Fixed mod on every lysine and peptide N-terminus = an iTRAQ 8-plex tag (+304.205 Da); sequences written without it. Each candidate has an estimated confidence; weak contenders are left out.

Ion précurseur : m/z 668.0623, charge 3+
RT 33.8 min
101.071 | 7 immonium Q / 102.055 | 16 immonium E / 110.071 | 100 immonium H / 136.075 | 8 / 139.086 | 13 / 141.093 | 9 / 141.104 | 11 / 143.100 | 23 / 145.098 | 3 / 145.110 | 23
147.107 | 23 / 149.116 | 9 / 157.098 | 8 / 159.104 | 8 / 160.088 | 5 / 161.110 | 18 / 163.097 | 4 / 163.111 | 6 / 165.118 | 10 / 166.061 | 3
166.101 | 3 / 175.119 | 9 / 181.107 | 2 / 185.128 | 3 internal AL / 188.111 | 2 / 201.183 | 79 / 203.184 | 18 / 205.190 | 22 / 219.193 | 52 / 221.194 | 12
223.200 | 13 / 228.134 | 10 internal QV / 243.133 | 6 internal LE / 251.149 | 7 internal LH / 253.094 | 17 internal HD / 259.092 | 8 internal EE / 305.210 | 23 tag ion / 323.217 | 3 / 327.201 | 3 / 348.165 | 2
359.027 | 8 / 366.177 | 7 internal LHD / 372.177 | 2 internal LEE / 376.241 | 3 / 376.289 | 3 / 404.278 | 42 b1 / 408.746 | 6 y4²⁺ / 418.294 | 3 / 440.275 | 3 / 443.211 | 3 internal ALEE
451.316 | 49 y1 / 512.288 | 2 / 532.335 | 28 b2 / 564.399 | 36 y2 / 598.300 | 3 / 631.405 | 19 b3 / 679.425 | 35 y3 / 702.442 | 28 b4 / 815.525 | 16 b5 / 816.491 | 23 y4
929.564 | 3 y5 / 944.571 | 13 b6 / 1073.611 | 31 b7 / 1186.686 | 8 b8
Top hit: VQVALEELHDLK (0.99)
PTMs: only the fixed ones
Mass error: -3.5 ppm
Explained intensity: 56%
Bond coverage: 11 of 11
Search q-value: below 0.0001
Protein: Cytoplasmic dynein 1 heavy chain 1 (A0A3Q1GM75)
Neutral mass: 2001.165 Da
Residues whose order the peaks leave open: none

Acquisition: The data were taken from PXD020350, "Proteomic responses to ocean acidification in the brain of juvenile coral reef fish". The sample was taken from Acanthochromis polyacanthus. Whole brain proteins from AllPrep flow-through, acetone precipitated, urea lysis, trypsin digestion, Sep-Pak desalting, iTRAQ 8-plex labelling of pooled samples, SCX fractionation into 15 fractions, nanoLC-MS/MS on Q Exactive HF, positive mode, top-10 HCD, three technical replicates. The sample: material: whole brain; time: juvenile, 5 weeks old; extract: protein, tryptic peptides, SCX fractionated; mixed channels: control and elevated CO2 (short-term, long-term, inter-generational) for sensitive and tolerant parental phenotypes. The peptides result from digestion with trypsin. The mass spectrometer was Q Exactive HF.